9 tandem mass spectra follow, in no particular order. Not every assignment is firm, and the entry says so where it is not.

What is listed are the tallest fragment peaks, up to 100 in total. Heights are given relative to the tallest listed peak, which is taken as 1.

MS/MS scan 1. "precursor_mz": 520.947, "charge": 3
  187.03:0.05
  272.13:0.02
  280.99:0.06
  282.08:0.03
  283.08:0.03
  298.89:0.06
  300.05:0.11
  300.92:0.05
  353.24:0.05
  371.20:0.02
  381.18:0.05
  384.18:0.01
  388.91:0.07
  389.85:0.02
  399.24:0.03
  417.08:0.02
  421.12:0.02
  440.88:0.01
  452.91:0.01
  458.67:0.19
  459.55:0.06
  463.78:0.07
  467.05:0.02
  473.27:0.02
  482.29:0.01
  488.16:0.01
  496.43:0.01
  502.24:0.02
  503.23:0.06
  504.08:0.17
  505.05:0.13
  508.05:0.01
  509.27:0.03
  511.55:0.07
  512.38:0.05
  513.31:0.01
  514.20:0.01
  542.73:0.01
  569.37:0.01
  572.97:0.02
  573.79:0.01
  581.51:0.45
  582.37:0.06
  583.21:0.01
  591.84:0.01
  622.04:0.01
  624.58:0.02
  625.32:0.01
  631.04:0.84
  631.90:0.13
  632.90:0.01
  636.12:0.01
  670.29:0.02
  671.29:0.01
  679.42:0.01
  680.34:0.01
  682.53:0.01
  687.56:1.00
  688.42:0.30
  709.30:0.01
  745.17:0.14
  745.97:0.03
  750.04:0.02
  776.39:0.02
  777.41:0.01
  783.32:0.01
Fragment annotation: [(467.05, "y7^2+"), (581.51, "y9^2+ +ND"), (631.04, "y10^2+ +V"), (687.56, "y11^2+ +I"), (745.17, "y12^2+ +D"), (187.03, "b2 +AD"), (300.05, "b3 +I"), (399.24, "b4 +V"), (381.18, "b4-H2O"), (458.67, "y11^3+ or y7-NH3^2+")]
Best match: ADIVNDHILQFFK picked at isotope +1 (99%)
Elemental formula: C73H110N18O20
Protein's organism: Ceratopteris richardii
Order taken from the database: N5-D6, H7-K13

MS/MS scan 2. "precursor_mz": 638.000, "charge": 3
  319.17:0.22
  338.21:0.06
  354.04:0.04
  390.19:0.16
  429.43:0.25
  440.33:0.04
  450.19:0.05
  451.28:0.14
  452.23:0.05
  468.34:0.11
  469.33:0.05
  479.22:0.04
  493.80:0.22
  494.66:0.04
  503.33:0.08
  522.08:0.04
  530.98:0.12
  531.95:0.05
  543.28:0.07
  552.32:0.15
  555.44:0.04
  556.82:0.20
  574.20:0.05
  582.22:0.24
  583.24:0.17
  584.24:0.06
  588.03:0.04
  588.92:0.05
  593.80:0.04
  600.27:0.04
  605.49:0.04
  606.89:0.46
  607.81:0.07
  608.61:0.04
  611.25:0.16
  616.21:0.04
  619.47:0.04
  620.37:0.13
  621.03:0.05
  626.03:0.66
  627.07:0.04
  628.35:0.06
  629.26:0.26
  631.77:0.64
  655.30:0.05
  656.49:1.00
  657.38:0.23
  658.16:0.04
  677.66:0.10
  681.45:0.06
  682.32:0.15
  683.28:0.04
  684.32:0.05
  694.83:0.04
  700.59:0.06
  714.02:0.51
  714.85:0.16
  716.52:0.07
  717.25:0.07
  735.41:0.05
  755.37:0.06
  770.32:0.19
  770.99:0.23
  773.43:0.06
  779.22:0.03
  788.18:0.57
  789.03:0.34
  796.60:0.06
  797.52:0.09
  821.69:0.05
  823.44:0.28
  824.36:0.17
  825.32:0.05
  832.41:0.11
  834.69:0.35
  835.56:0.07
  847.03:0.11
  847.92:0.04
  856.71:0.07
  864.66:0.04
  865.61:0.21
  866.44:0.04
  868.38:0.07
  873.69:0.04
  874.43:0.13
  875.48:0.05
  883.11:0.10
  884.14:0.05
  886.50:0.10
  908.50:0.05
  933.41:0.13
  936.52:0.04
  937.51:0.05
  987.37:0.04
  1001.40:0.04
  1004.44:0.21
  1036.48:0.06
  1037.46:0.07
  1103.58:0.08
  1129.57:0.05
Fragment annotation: [(319.17, "y3 +ATK"), (429.43, "y8^2+"), (493.80, "y9^2+ +E"), (606.89, "y11^2+ +PE"), (656.49, "y12^2+ +V"), (714.02, "y13^2+ +D"), (770.32, "y14^2+ +I"), (834.69, "y15^2+ +K"), (600.27, "b5"), (832.41, "b15^2+"), (468.34, "b4-NH3"), (582.22, "b5-H2O"), (788.18, "b14-H2O^2+"), (823.44, "b15-H2O^2+"), (883.11, "b16^2+ or y16-H2O^2+"), (631.77, "precursor-H2O^3+")]
Best match: QDKIDVPEEGRLPDATK picked at isotope +1 (99%)
Elemental formula: C81H135N23O30
Protein's organism: Ceratopteris richardii
Order taken from the database: Q1-D2, P7-E8, G10-D14, T16-K17

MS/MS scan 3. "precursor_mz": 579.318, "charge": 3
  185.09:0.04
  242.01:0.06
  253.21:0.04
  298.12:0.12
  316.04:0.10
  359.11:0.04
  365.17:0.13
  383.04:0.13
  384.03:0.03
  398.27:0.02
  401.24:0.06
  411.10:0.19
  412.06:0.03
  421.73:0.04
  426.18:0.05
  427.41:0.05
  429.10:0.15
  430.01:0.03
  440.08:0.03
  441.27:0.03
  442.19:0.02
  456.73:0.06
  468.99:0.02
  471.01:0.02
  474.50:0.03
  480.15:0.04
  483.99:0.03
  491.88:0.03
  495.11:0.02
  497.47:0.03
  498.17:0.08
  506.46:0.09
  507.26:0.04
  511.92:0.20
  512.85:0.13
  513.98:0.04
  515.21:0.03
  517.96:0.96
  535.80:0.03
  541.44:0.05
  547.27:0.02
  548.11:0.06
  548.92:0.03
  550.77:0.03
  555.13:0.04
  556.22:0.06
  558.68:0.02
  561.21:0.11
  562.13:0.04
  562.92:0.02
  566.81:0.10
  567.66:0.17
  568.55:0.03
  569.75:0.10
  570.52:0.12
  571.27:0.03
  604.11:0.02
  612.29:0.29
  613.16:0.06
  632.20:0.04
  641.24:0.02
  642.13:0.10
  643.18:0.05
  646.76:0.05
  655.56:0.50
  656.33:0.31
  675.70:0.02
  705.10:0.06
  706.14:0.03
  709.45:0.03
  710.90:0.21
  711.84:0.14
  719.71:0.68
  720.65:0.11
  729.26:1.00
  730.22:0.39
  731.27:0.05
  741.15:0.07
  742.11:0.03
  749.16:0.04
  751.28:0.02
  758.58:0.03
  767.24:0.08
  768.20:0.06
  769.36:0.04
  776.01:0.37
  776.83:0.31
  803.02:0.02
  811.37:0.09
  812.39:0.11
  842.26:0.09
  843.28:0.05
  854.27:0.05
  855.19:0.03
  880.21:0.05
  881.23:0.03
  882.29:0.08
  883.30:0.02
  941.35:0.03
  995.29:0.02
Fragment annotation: [(440.08, "y4"), (555.13, "y5 +N[Deamidated]"), (642.13, "y6 +S"), (612.29, "y13^2+"), (655.56, "y14^2+ +S"), (719.71, "y15^2+ +Q"), (776.01, "y16^2+ +I"), (517.96, "y16^3+"), (812.39, "y17^2+ +A"), (185.09, "b2 +LA"), (298.12, "b3 +I"), (426.18, "b4 +Q"), (641.24, "b7 +SGA"), (498.17, "b11^2+"), (710.90, "y15-H2O^2+"), (643.18, "y6 isotope")]
Best match: LAIQSGAAGIIVSN[Deamidated]HGAR (90%)
Elemental formula: C74H126N24O24
Protein's organism: Ceratopteris richardii
Order taken from the database: G6-A7, A8-I11, H15-R18

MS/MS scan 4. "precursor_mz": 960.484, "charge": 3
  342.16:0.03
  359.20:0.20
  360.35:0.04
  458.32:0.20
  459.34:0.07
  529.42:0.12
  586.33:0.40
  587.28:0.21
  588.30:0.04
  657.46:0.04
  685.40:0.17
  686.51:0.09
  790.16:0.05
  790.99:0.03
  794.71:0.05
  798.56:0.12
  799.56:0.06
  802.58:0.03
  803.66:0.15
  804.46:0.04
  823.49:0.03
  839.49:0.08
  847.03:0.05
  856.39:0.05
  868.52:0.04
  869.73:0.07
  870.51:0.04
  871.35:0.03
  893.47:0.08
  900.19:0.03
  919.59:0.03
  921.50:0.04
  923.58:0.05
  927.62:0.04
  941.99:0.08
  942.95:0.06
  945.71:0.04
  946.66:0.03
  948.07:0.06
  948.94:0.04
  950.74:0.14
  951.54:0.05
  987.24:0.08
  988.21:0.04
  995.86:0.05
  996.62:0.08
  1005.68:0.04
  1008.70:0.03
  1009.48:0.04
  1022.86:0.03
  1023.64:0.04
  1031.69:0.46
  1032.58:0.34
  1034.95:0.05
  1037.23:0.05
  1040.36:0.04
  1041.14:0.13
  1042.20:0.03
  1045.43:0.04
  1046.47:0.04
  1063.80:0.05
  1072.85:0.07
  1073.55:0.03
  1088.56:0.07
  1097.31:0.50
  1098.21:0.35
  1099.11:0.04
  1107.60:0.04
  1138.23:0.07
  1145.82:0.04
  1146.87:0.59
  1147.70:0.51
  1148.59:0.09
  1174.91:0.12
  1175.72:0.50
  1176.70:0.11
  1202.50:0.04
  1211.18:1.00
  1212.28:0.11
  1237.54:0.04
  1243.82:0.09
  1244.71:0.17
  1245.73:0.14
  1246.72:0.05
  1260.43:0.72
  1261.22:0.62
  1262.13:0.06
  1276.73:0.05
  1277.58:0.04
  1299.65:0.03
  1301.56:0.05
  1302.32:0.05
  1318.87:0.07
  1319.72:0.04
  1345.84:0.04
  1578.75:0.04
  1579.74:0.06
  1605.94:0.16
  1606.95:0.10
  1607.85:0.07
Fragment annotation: [(359.20, "y3 +PSR"), (458.32, "y4 +V"), (529.42, "y5 +A"), (586.33, "y6 +G"), (685.40, "y7 +V"), (798.56, "y8 +L"), (1299.65, "y13"), (1237.54, "b10"), (1579.74, "b13 +DQV"), (847.03, "b14^2+ +L"), (1041.14, "b18^2+"), (1097.31, "b19^2+ +L"), (1146.87, "b20^2+ +V"), (1175.72, "b21^2+ +G"), (1211.18, "b22^2+ +A"), (1260.43, "b23^2+ +V"), (342.16, "y3-NH3"), (893.47, "b8-H2O"), (996.62, "b17-H2O^2+"), (360.35, "y3 isotope"), (459.34, "y4 isotope"), (686.51, "y7 isotope"), (799.56, "y8 isotope")]
Best match: YIPSN[Deamidated]TFSYYDQVLDTTALVGAVPSR picked at isotope +1 (50%); alternatively YIPSNTFSYYDQ[Deamidated]VLDTTALVGAVPSR picked at isotope +1 (30%); alternatively YIPSNTFSYYDQVLDTTALVGAVPSR picked at isotope +2 (10%)

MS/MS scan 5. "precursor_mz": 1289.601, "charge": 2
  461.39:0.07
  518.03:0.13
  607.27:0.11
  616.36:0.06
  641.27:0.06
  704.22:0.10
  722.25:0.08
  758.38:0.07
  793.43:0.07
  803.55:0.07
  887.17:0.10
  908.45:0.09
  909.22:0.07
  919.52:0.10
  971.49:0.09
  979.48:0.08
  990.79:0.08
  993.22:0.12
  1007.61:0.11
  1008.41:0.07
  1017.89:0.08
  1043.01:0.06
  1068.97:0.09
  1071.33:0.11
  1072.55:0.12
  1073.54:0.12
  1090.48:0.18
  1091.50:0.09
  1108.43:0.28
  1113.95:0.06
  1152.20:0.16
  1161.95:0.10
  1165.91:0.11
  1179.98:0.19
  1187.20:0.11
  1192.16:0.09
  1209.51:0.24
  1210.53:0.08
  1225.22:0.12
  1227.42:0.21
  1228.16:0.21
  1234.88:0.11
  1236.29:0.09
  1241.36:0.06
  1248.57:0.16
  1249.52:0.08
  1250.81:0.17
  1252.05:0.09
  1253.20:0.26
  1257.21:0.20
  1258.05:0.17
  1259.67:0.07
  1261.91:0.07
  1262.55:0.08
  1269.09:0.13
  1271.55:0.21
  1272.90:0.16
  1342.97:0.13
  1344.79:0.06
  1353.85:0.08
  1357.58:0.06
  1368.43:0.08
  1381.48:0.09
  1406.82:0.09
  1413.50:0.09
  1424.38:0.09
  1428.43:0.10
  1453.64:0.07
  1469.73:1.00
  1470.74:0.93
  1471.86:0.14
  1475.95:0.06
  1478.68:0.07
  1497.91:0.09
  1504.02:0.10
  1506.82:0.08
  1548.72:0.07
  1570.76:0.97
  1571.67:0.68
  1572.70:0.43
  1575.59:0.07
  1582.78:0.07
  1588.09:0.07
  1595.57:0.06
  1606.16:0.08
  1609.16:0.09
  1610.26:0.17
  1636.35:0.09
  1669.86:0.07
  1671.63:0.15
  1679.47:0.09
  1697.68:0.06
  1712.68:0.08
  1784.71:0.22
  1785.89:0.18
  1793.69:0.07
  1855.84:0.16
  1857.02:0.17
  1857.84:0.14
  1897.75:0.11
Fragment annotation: [(1209.51, "y11"), (1469.73, "y13 +PY"), (1570.76, "y14 +T"), (1669.86, "y15 +V"), (1855.84, "y17 +AD"), (722.25, "b7"), (908.45, "b9 +AD"), (1108.43, "b11 +VT"), (1897.75, "b18"), (704.22, "b7-H2O"), (1090.48, "b11-H2O"), (979.48, "a10"), (1784.71, "b17 or y16"), (1091.50, "b11-H2O isotope"), (1210.53, "y11 isotope"), (1470.74, "y13 isotope"), (1571.67, "y14 isotope"), (1857.02, "y17 isotope")]
Best match: SVSIDGYADVTPYSEEALM[Oxidation]EAVSK picked at isotope +1 (90%)
Elemental formula: C111H173N25O43S
Protein's organism: Ceratopteris richardii
Order taken from the database: S1-Y7, A8-D9, P12-Y13, S14-L18, M19-K24

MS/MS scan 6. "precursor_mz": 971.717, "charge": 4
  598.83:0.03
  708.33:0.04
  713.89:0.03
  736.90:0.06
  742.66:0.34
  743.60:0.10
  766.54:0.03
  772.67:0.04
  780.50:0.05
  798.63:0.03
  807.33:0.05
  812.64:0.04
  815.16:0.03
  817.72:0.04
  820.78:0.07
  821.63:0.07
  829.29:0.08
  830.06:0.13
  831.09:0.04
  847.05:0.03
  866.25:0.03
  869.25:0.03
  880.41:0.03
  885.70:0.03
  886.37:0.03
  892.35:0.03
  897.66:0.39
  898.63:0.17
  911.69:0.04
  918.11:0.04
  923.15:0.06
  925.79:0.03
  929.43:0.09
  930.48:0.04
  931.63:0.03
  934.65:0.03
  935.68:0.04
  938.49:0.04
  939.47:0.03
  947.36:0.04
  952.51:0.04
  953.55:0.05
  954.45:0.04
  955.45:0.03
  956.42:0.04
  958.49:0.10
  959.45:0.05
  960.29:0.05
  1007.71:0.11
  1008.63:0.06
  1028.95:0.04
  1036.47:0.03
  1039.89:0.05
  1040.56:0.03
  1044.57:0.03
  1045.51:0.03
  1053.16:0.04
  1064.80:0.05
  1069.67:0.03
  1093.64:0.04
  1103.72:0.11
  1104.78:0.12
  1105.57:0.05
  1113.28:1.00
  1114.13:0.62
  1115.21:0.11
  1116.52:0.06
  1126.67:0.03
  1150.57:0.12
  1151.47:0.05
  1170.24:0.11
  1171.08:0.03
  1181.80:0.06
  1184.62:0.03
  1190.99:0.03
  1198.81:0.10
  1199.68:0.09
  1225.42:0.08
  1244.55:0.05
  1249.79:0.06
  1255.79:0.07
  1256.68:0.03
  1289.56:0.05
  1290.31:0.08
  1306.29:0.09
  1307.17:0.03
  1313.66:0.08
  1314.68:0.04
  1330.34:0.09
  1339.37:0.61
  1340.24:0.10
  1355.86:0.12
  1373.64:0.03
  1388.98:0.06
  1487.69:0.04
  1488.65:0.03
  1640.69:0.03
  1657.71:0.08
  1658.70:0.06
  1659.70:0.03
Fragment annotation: [(1044.57, "y11"), (897.66, "y18^2+"), (1007.71, "y20^2+ +GY"), (1113.28, "y22^2+ +PN"), (742.66, "y22^3+"), (1170.24, "y23^2+ +N"), (766.54, "b7"), (929.43, "b8 +Y"), (1244.55, "b10 +WE"), (1657.71, "b14"), (829.29, "b14^2+"), (1198.81, "y24^2+ or b34^3+"), (930.48, "b8 isotope"), (1658.70, "b14 isotope")]
Best match: VSDIHTIYWEQNGNPNGYPVLFVHGGPGGGTNSQNR picked at isotope +2 (85%)
Elemental formula: C171H249N51O54
Protein's organism: Ceratopteris richardii
Order taken from the database: V1-I7, W9-E10, Q11-G13, P15-N16, G17-Y18, P19-G25, G26-R36

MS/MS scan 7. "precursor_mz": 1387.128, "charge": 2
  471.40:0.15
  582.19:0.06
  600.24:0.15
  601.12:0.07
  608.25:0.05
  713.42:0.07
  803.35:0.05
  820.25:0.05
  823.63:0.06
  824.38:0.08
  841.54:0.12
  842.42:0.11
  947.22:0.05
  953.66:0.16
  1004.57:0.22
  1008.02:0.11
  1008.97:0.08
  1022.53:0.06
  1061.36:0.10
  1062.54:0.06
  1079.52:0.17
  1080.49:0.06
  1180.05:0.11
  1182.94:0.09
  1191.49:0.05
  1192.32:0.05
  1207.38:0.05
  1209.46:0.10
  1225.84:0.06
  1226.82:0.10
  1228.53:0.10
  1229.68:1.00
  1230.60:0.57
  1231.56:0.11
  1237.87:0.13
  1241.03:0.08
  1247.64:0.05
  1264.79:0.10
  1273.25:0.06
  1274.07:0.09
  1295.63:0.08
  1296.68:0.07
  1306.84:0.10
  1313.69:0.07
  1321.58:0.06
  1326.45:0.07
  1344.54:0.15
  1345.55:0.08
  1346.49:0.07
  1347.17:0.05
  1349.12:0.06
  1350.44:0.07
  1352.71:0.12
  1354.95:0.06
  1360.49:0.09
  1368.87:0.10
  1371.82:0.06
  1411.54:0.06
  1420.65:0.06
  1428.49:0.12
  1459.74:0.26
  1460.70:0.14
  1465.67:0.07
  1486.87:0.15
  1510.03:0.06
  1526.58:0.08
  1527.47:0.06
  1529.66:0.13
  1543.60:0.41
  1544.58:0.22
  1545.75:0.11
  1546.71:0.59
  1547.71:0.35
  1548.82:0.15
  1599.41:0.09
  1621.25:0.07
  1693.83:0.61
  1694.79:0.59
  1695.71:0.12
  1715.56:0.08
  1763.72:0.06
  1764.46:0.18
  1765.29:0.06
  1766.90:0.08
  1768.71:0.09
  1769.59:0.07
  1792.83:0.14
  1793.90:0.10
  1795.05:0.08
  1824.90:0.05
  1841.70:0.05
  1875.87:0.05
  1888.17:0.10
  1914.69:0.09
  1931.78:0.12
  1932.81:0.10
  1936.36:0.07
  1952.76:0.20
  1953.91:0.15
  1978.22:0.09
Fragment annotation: [(471.40, "y4"), (600.24, "y5 +E"), (713.42, "y6 +I"), (841.54, "y7 +Q"), (1004.57, "y8 +Y"), (1229.68, "y10 +PQ"), (1344.54, "y11 +D"), (1459.74, "y12 +D"), (1546.71, "y13 +S"), (1693.83, "y14 +F"), (1792.83, "y15 +V"), (1180.05, "y20^2+"), (1273.25, "y22^2+ +AD"), (820.25, "b8"), (1079.52, "b10 +C[Carbamidomethyl]V"), (1313.69, "b12 +FS"), (1428.49, "b13 +D"), (1543.60, "b14 +D"), (1768.71, "b16 +PQ"), (1931.78, "b17 +Y"), (823.63, "y7-H2O"), (824.38, "y7-NH3"), (1529.66, "y13-NH3"), (1228.53, "y21-H2O^2+"), (803.35, "b8-NH3"), (1061.36, "b10-H2O"), (1209.46, "b11-NH3"), (1295.63, "b12-H2O"), (1411.54, "b13-NH3"), (1526.58, "b14-NH3"), (1914.69, "b17-NH3"), (601.12, "y5 isotope"), (1080.49, "b10 isotope"), (1230.60, "y10 isotope"), (1345.55, "y11 isotope"), (1460.70, "y12 isotope"), (1527.47, "b14-NH3 isotope"), (1544.58, "b14 isotope"), (1547.71, "y13 isotope"), (1694.79, "y14 isotope"), (1769.59, "b16 isotope"), (1793.90, "y15 isotope"), (1932.81, "b17 isotope")]
Best match: INADGSDFC[Carbamidomethyl]VFSDDPQYQIEPINK picked at isotope +1 (99%)
Elemental formula: C121H178N30O43S
Protein's organism: Ceratopteris richardii
Order taken from the database: I1-N2, A3-D4, G5-F8, P15-Q16, P21-K24

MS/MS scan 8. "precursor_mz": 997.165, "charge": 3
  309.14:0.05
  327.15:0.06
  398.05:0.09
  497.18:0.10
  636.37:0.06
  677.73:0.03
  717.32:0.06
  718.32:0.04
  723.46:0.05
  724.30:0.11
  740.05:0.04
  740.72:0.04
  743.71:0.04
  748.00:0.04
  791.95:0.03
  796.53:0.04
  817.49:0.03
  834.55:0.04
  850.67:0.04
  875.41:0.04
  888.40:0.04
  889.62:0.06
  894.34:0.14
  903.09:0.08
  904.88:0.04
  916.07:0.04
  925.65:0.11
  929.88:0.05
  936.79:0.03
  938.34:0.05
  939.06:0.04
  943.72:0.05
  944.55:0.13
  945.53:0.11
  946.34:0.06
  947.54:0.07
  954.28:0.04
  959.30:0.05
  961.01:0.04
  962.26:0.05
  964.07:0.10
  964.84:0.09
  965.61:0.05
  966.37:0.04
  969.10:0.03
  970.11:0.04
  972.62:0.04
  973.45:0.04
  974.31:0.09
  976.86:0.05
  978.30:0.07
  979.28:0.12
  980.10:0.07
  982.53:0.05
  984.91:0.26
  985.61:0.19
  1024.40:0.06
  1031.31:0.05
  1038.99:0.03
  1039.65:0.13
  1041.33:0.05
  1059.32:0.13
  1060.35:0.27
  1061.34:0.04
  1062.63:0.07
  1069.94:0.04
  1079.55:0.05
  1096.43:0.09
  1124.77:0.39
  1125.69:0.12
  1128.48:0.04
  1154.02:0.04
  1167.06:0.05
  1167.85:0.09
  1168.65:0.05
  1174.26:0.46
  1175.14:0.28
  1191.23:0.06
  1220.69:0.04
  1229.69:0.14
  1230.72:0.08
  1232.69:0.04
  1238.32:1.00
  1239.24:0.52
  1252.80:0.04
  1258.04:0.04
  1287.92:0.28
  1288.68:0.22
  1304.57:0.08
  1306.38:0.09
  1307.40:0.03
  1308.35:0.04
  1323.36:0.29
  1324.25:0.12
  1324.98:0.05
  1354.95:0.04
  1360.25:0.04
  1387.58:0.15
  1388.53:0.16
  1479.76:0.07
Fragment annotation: [(636.37, "y5"), (894.34, "y7 +EE"), (1096.43, "y9 +SD"), (1304.57, "y11 +HA"), (740.05, "y13^2+ +SS"), (796.53, "y14^2+ +L"), (974.31, "y17^2+ +IEI"), (1059.32, "y19^2+ +AV"), (1124.77, "y20^2+ +M"), (1174.26, "y21^2+ +V"), (1238.32, "y22^2+ +Q"), (1287.92, "y23^2+ +V"), (1323.36, "y24^2+ +A"), (1387.58, "y25^2+ +Q"), (327.15, "b3-NH3"), (398.05, "b4-NH3"), (497.18, "b5-NH3"), (723.46, "b7-H2O"), (724.30, "b7-NH3"), (1306.38, "b24-H2O^2+")]
Best match: QSQAVQVMAVIEILSSHASDEEYLGQR picked at isotope +1 (95%)
Elemental formula: C127H206N36O45S
Protein's organism: Ceratopteris richardii
Order taken from the database: Q1-S2, A9-V10, I11-I13, H17-A18, S19-D20, Y23-R27

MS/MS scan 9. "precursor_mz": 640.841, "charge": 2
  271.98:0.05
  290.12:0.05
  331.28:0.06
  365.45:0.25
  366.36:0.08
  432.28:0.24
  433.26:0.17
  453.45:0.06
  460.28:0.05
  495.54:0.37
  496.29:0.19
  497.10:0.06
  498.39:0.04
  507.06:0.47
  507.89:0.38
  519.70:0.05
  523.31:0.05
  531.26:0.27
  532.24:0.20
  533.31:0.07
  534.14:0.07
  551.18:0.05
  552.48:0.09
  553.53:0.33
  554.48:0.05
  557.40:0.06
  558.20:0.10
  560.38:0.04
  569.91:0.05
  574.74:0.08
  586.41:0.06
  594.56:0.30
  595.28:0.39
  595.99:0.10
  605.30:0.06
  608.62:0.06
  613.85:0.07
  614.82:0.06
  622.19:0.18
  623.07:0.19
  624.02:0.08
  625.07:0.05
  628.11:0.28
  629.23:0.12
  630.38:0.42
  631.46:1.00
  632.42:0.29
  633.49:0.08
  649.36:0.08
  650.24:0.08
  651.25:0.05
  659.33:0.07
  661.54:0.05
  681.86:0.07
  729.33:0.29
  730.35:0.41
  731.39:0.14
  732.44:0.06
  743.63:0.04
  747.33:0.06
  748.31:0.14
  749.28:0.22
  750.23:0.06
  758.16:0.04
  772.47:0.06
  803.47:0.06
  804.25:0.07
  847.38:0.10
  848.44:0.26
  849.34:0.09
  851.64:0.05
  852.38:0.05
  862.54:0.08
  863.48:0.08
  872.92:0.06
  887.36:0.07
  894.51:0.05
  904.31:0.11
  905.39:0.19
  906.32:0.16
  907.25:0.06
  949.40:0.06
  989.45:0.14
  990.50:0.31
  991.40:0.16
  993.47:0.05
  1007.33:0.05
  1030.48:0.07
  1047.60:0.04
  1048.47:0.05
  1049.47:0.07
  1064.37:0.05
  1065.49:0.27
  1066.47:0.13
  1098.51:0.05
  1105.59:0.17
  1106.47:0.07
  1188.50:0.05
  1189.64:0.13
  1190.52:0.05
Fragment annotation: [(331.28, "y3 +VGR"), (432.28, "y4 +T"), (531.26, "y5 +V"), (630.38, "y6 +V"), (729.33, "y7 +V"), (365.45, "y7^2+"), (989.45, "y9 +PY"), (495.54, "y9^2+"), (290.12, "b3 +SSD"), (649.36, "b6 +PYV"), (748.31, "b7 +V"), (847.38, "b8 +V"), (1047.60, "b10 +TV"), (271.98, "b3-H2O"), (730.35, "b7-H2O"), (731.39, "b7-H2O isotope")]
Best match: SSDPYVVVTVGR picked at isotope +2 (99%)
Elemental formula: C56H91N15O19
Protein's organism: Ceratopteris richardii
Order taken from the database: S1-D3, P4-Y5, G11-R12

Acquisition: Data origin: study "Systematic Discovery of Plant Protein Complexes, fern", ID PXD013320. The sample was obtained from Ceratopteris richardii. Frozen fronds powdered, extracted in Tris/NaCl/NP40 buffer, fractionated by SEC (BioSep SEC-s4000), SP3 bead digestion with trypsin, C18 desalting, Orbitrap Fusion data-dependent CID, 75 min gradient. The proteins underwent trypsin digestion. MS/MS acquired on Orbitrap Fusion. The fragment scans are low resolution (about ±0.5 m/z).